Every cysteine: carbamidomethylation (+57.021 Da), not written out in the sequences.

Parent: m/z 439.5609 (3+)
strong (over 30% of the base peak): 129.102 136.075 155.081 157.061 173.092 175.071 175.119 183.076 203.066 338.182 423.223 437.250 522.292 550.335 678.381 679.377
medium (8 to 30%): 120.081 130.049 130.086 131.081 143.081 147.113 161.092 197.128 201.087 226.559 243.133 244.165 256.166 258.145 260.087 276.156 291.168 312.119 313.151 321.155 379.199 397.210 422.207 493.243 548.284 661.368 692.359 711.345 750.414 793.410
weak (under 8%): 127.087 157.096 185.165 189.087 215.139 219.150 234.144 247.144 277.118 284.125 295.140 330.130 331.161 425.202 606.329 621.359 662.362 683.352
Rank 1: KAYGGAYIAMGSK
Estimated probability: 90%
Alternatives: none
Mods: none | Mass error: +1.1 ppm | Share of listed intensity explained: 16% | Backbone bonds with an ion: 7 of 12 | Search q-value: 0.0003 | Protein match: Methylmalonyl-CoA carboxyltransferase (CBS1_05640, A0AAE5XBQ1) | Protein positions: 400-412 | Organism: Fervidobacterium changbaicum | Order not shown by the fragments: K1-A6
Interpreted peaks: 129.102: y1-18, 130.086: y1-17, 136.075: immonium Y, 147.113: y1, 234.144: y2, 291.168: y3, 422.207: y4, 493.243: y5, 548.284: b6, 606.329: y6, 683.352: a7, 711.345: b7

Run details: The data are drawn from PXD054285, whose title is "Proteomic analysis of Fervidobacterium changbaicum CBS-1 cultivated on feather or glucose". Species of origin: Fervidobacterium changbaicum. The sample: strain: CBS-1; genome: CP026721. Protein cleavage by trypsin. What were the spectra measured on? Orbitrap Exploris 480.